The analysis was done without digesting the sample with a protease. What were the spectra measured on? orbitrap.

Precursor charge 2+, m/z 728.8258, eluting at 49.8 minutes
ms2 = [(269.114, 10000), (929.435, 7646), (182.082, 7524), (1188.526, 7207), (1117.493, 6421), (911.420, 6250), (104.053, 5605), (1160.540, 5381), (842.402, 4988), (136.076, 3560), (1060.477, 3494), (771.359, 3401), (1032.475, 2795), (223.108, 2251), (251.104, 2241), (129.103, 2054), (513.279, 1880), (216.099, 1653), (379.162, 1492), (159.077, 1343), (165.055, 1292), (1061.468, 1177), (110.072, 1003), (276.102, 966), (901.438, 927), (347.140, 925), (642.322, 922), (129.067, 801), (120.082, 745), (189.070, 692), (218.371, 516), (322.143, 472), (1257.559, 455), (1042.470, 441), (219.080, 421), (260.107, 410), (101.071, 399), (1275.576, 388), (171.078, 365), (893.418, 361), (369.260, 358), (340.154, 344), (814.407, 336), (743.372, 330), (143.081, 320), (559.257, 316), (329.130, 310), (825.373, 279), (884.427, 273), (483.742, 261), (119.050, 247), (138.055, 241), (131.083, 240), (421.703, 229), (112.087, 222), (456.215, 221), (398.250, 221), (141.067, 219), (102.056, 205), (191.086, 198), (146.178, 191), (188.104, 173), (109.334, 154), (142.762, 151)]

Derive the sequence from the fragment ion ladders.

A neutral mass of 1455.637 Da follows from the precursor at m/z 728.8258 with charge 2+.

From a start of water plus a proton (19.018), the y ions read from the C-terminal end:
y1 182.082: +163.064 = Y
y2 269.114: +87.032 = S
y3 340.154: +71.040 = A
Mass difference, last y ion to MH+: 1116.49 = a gap of unknown composition

b fragments, read from the N-terminus, starting with one proton (1.007):
b 398.250: +397.243 = a gap of unknown composition
b 513.279: +115.029 = D
b 642.322: +129.043 = E
b 771.359: +129.037 = E
b 842.402: +71.043 = A
b 929.435: +87.033 = S
b 1060.477: +131.042 = M
b 1117.493: +57.016 = G
b 1188.526: +71.033 = A
b 1275.576: +87.050 = S
Delta mass, final b ion to full peptide (MH+ minus water): 163.06 = Y

That gives <397.243>DEEASMGASY; these steps do not settle the rest.

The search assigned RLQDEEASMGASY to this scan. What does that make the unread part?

RLQ weighs 397.244, for the gap of 397.243.
Peptide mass: 1455.630 Da (calculated).

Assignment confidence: 99%
Fragment ions: 269.114 [y2]; 929.435 [b8]; 182.082 [y1]; 1188.526 [b11]; 1117.493 [b10]; 911.420 [b8-H2O]; 104.053 [M immonium]; 1160.540 [a11]; 842.402 [b7]; 136.076 [Y immonium]; 1060.477 [b9]; 771.359 [b6]; 1032.475 [a9]; 251.104 [y2-H2O]; 513.279 [b4]; 216.099 [internal GAS]; 379.162 [y4-H2O]; 159.077 [internal AS]; 276.102 [internal SMG]; 901.438 [a8]; 347.140 [internal ASMG]; 642.322 [b5]; 129.067 [internal GA]; 189.070 [internal MG]; 322.143 [y3-H2O]; 1257.559 [b12-H2O]; 1042.470 [b9-H2O]; 219.080 [internal SM]; 260.107 [internal MGA]; 101.071 [Q immonium]; 1275.576 [b12]; 340.154 [y3]; 814.407 [a7]; 743.372 [a6]; 559.257 [b10^2]; 825.373 [b7-NH3]; 131.083 [internal AS-CO]; 421.703 [b7^2]; 112.087 [R-NH3 immonium]; 456.215 [b8-H2O^2]; 398.250 [b3]; 141.067 [internal AS-H2O]; 102.056 [E immonium]; 191.086 [internal SM-CO]